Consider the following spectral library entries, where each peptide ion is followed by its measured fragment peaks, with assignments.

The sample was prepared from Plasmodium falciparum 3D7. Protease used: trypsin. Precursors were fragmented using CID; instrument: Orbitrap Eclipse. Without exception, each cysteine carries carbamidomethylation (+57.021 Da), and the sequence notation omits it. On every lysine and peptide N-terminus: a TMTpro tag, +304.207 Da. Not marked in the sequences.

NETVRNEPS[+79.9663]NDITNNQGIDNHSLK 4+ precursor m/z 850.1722
> <394.7519, 10> = y4^2
> <425.7421, 8>
> <451.3211, 44> = y1
> <451.7737, 13> = y5^2
> <509.7860, 9> = b6^2
> <548.3015, 9> = b2
> <560.3076, 9>
> <564.4054, 41> = y2
> <574.3061, 100> = b7^2
> <639.4017, 23>
> <651.4376, 71> = y3
> <657.3430, 18> = b9-H3PO4^2
> <738.4684, 11>
> <755.3986, 10>
> <771.8790, 53> = b11-H3PO4^2
> <788.4973, 12> = y4
> <806.0732, 11>
> <811.7443, 29>
> <812.0765, 47>
> <812.6683, 9>
> <813.1644, 12>
> <816.9202, 18>
> <817.1694, 41>
> <817.4186, 51>
> <830.6836, 10>
> <857.3913, 9>
> <869.0851, 11>
> <871.4690, 9>
> <874.7610, 14>
> <878.4167, 11>
> <879.4750, 21> = y13^2
> <884.0917, 27> = y20^3
> <906.9201, 23>
> <907.0972, 18>
> <907.4258, 34>
> <912.7751, 8>
> <913.1056, 23>
> <916.7521, 12>
> <936.4638, 12>
> <944.7956, 11>
> <950.7963, 9> = y22^3
> <993.4873, 13>
> <994.0092, 9> = y15^2
> <994.5085, 13> = y15^2 13C
> <1017.5685, 12> = y6
> <1041.1848, 13>
> <1047.1893, 23>
> <1057.5162, 13>
> <1068.5397, 11>
> <1077.0490, 32> = y17-H3PO4^2
> <1085.5248, 10> = b17-H3PO4^2
> <1086.0310, 16> = b17-H3PO4^2 13C
> <1126.0380, 18> = y17^2
> <1130.6008, 9>
> <1142.0707, 10> = b18-H3PO4^2
> <1147.5935, 9>
> <1148.5872, 10>
> <1191.0720, 10>
> <1191.5691, 16>
> <1199.5833, 21> = b19-H3PO4^2
> <1200.0833, 45> = b19-H3PO4^2 13C
> <1248.5798, 15> = b19^2
> <1256.6006, 11> = b20-H3PO4^2
> <1257.1050, 20> = b20-H3PO4^2 13C
Conf.: 99%

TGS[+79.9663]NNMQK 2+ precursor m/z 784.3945
> <305.2145, 4> = tag ion
> <388.2887, 5>
> <406.2623, 11> = b1
> <451.3204, 27> = y1
> <463.2844, 5> = b2
> <532.3058, 20> = b3-H3PO4
> <562.3527, 4> = y2-NH3
> <579.3792, 13> = y2
> <646.3488, 6> = b4-H3PO4
> <710.4199, 10> = y3
> <712.8955, 3>
> <713.3984, 9>
> <717.3959, 5>
> <717.8910, 9>
> <719.3741, 3>
> <719.7061, 3>
> <720.4011, 22>
> <721.9271, 4>
> <726.4005, 75>
> <726.8952, 100>
> <744.4111, 47>
> <751.7383, 5>
> <752.0341, 6>
> <752.3682, 5>
> <752.9219, 4>
> <760.3894, 8> = b5-H3PO4
> <764.9094, 2>
> <766.3840, 7>
> <766.8764, 12>
> <775.3903, 25> = prec-H2O^2
> <815.4078, 3>
> <824.4623, 7> = y4
> <858.3673, 3> = b5
> <891.4317, 9> = b6-H3PO4
> <921.4785, 2> = y5-NH3
> <938.5060, 22> = y5
> <989.4091, 4> = b6
> <1007.5261, 6> = y6-H3PO4
> <1019.4905, 18> = b7-H3PO4
> <1037.5011, 5>
> <1054.5254, 2>
> <1064.5485, 18> = y7-H3PO4
> <1117.4677, 12> = b7
> <1162.5253, 4> = y7
> <1165.5963, 7>
> <1237.6296, 5>
> <1240.6390, 10>
> <1291.6462, 4>
> <1292.6431, 6>
> <1295.6592, 3>
> <1296.6583, 3>
> <1297.6615, 4>
> <1307.6738, 4>
> <1308.6691, 34>
> <1309.6686, 38>
> <1312.6780, 21>
> <1314.6835, 32>
> <1315.6841, 37>
> <1338.6359, 3>
> <1406.6466, 5>
> <1407.6475, 6>
> <1410.6564, 3>
> <1412.6613, 6>
> <1413.6609, 7>
Conf.: 99%

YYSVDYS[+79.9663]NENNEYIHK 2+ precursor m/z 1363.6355
> <388.2881, 5>
> <440.2827, 6> = a1
> <451.3199, 20> = y1
> <468.2777, 18> = b1
> <588.3787, 40> = y2
> <631.3412, 17> = b2
> <700.3628, 6> = b3-H2O
> <701.4632, 13> = y3
> <718.3727, 13> = b3
> <799.4318, 7> = b4-H2O
> <817.4408, 19> = b4
> <864.5260, 14> = y4
> <914.4600, 5> = b5-H2O
> <932.4684, 100> = b5
> <993.5667, 7> = y5
> <1081.5126, 7>
> <1089.9894, 4>
> <1095.5319, 22> = b6
> <1107.6144, 8> = y6
> <1163.0447, 7>
> <1164.5519, 14> = b7-H3PO4
> <1165.5571, 14> = b7-H3PO4 13C
> <1199.5613, 5>
> <1200.5631, 7>
> <1221.6549, 15> = y7
> <1266.6259, 62>
> <1279.5970, 6>
> <1292.1416, 7>
> <1297.1390, 10>
> <1297.6288, 32>
> <1324.1530, 20>
> <1331.2981, 6>
> <1331.6270, 10>
> <1331.9747, 8>
> <1333.6865, 8>
> <1407.6382, 7> = b9-H3PO4
> <1408.6421, 12> = b9-H3PO4 13C
> <1464.7377, 14> = y9
> <1465.7416, 19> = y9 13C
> <1506.6165, 5>
> <1516.7397, 5>
> <1522.6782, 7>
> <1533.7594, 15> = y10-H3PO4
> <1534.7633, 23> = y10-H3PO4 13C
> <1632.7407, 6>
> <1636.7236, 7>
> <1679.8020, 12>
> <1696.8218, 43> = y11-H3PO4
> <1697.8248, 84> = y11-H3PO4 13C
> <1715.8302, 5>
> <1764.7660, 7> = b12-H3PO4
> <1765.7692, 13> = b12-H3PO4 13C
> <1794.8086, 17> = y11
> <1795.8086, 30> = y11 13C
> <1811.8489, 11> = y12-H3PO4
> <1812.8514, 27>
> <1863.7413, 6>
> <1909.8188, 5> = y12
> <1910.8306, 11>
> <1911.8710, 9>
> <1927.8209, 5> = b13-H3PO4
> <1928.8301, 14>
> <1997.9474, 5> = y14-H3PO4
> <1998.9514, 17>
Conf.: 99%

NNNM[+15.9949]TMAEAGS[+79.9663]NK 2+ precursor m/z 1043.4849
> <419.2572, 1> = b1
> <451.3203, 3> = y1
> <533.3001, 1> = b2
> <565.3635, 5> = y2
> <634.3848, 2> = y3-H3PO4
> <647.3439, 2> = b3
> <691.4065, 8> = y4-H3PO4
> <762.4437, 8> = y5-H3PO4
> <794.3799, 2> = b4
> <860.4204, 3> = y5
> <873.4741, 1>
> <891.4860, 5> = y6-H3PO4
> <895.4255, 2> = b5
> <940.4876, 1>
> <944.9782, 1>
> <945.4771, 3>
> <947.4928, 1>
> <953.4907, 10>
> <953.9846, 28>
> <962.4971, 100>
> <971.4835, 3>
> <976.4818, 2>
> <976.9783, 7>
> <978.4998, 2>
> <978.8343, 2>
> <979.4904, 3>
> <985.4902, 1>
> <1002.4785, 3>
> <1002.9733, 6>
> <1003.4930, 7>
> <1011.1603, 2>
> <1011.4852, 35> = prec-CH4SO^2
> <1024.0500, 2>
> <1025.9678, 2>
> <1026.4636, 8> = b6
> <1033.5040, 1> = b7-CH4SO
> <1093.5660, 2> = y8-H3PO4
> <1097.5045, 5> = b7
> <1162.5504, 2> = b8-CH4SO
> <1191.5358, 1> = y8
> <1194.6119, 2> = y9-H3PO4
> <1209.5189, 1> = b8-NH3
> <1226.5477, 9> = b8
> <1233.5885, 2> = b9-CH4SO
> <1297.5839, 5> = b9
> <1354.6027, 1> = b10
> <1423.6277, 5> = b11-H3PO4
> <1537.6714, 2> = b12-H3PO4
> <1762.8510, 1>
> <1768.8604, 1>
> <1769.8628, 1>
> <1809.8352, 1>
> <1815.8479, 1>
> <1826.8477, 2>
> <1827.8499, 4>
> <1832.8633, 2>
> <1833.8608, 4>
Conf.: 99%